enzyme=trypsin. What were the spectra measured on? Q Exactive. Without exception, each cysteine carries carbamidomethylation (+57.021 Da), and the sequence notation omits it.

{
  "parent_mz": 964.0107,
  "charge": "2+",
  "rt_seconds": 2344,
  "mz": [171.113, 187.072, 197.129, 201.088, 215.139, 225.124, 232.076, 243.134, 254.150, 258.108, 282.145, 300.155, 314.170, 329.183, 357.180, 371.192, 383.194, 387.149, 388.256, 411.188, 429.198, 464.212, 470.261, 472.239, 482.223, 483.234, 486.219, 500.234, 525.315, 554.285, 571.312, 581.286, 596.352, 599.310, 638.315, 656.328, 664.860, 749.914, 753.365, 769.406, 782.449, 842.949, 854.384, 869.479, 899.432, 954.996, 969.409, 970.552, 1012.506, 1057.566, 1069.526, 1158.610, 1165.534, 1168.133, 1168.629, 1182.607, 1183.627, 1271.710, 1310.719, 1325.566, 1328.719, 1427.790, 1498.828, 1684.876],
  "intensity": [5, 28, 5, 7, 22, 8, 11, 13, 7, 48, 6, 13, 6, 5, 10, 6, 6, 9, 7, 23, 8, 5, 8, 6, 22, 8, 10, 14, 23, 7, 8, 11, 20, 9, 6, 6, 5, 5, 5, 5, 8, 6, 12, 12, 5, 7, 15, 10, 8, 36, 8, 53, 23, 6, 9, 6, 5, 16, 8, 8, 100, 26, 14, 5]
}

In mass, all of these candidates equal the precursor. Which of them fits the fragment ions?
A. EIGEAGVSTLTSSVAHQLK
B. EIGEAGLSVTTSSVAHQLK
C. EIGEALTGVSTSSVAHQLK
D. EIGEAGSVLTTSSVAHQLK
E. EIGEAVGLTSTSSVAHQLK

Candidate E. Matched b and y ions: 16 for A, 14 for B, 15 for C, 14 for D and 22 for E.

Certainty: secure, 99%
Ions assigned: 171.113 = int IG; 187.072 = int GE; 201.088 = int EA; 215.139 = a2; 225.124 = b2-H2O; 243.134 = b2; 258.108 = int GEA; 282.145 = b3-H2O; 300.155 = b3; 357.180 = int GEAV; 371.192 = int IGEA; 388.256 = y3; 411.188 = b4-H2O; 429.198 = b4; 472.239 = a5; 482.223 = b5-H2O; 500.234 = b5; 525.315 = y4; 571.312 = a6; 581.286 = b6-H2O; 596.352 = y5; 599.310 = b6; 638.315 = b7-H2O; 656.328 = b7; 664.860 = y13 2+; 749.914 = y15 2+; 769.406 = b8; 782.449 = y7; 842.949 = y17 2+; 869.479 = y8; 954.996 = prec-H2O 2+; 1057.566 = y10; 1158.610 = y11; 1271.710 = y12; 1310.719 = y13-H2O; 1328.719 = y13; 1427.790 = y14; 1498.828 = y15; 1684.876 = y17